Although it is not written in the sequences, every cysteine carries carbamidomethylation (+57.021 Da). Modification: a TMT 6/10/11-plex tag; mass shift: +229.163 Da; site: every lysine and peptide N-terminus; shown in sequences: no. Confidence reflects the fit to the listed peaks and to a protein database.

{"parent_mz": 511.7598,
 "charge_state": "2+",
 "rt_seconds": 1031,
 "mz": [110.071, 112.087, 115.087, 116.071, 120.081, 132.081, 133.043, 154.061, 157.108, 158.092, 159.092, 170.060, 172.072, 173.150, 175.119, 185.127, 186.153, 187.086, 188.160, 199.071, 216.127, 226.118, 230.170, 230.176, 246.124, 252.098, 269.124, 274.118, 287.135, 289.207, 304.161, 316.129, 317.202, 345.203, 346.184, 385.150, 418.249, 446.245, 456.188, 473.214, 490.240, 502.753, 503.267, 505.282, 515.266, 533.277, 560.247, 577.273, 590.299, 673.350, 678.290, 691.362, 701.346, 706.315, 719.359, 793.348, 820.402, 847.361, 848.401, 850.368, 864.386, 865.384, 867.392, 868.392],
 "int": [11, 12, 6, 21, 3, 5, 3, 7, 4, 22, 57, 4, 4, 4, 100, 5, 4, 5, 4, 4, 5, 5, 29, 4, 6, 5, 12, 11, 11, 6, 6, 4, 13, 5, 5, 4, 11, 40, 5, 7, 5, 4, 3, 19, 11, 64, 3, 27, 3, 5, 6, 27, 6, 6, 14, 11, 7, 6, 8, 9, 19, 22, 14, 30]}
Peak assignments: 175.119 = y1; 490.240 = y4; 577.273 = y5; 706.315 = y6; 317.202 = b1; 446.245 = b2; 533.277 = b3; 848.401 = b6; 157.108 = y1-H2O; 158.092 = y1-NH3; 473.214 = y4-NH3; 560.247 = y5-NH3; 515.266 = b3-H2O; 289.207 = a1; 418.249 = a2; 505.282 = a3; 820.402 = a6; 502.753 = prec-H2O 2+; 316.129 = internal-SNN; 112.087 = immonium R-NH3; 230.170 = cleaved tag
Hits:
1. SESSNNR | 80%
Neutral mass: 1021.505 Da

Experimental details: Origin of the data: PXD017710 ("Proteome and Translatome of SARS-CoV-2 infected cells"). The sample was prepared from Homo sapiens. Experimental condition: run type: fraction series; material: cells; fraction: 1. The peptides come from proteins digested with trypsin. Fragmentation was carried out by HCD, with Q Exactive HF as the instrument.